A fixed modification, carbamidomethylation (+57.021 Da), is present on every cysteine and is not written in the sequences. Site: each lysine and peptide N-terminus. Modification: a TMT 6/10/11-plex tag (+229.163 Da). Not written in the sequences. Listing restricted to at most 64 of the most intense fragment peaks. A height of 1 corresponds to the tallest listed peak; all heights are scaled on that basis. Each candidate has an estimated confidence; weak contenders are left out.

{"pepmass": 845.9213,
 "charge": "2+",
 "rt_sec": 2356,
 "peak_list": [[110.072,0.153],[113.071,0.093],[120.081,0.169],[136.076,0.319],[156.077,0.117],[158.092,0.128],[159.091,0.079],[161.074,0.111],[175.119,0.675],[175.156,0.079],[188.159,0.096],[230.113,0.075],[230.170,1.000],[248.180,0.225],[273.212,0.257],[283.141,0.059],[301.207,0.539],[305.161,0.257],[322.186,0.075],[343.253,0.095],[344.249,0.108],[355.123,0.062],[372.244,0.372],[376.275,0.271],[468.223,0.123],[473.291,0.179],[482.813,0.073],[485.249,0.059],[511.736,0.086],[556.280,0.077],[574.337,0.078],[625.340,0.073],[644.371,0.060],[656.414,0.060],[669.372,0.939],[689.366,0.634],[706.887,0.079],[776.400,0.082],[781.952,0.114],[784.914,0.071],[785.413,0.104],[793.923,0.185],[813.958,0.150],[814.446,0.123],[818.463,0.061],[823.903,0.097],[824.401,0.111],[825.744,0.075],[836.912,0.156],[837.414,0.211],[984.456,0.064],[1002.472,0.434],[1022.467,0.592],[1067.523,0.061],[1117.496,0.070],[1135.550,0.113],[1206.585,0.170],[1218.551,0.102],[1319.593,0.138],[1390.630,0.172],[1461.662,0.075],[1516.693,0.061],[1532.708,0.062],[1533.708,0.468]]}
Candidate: AATTDSMDLAYFR
Confidence: very high, 99%
Runners-up: none
Precursor mass error: +2.7 ppm | Backbone bonds with an ion: 11 of 12 | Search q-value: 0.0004 | Observed mass: 1689.828 Da | Specificity: one end was not made by the enzyme | Order not fixed by the main ion series: M7-D8
Fragment assignments:
immonium F 120.081
immonium Y 136.076
y1-NH3 158.092
y1 175.119
cleaved tag 230.170
a1 273.212
b1 301.207
y2-NH3 305.161
y2 322.186
a2 344.249
b2 372.244
y3-NH3 468.223
b3 473.291
y3 485.249
b4 574.337
y5 669.372
b5 689.366
b6 776.400
precursor-H2O++ 836.912
precursor-H2O++ M+1 837.414
y8-H2O 984.456
y8 1002.472
b8 1022.467
y9 1117.496
b9 1135.550
b10 1206.585
y10 1218.551
y11 1319.593
y12 1390.630

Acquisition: The biological source of the sample is Oceanidesulfovibrio marinus. Proteolysis: trypsin. Instrument and fragmentation method: Q Exactive Plus, HCD.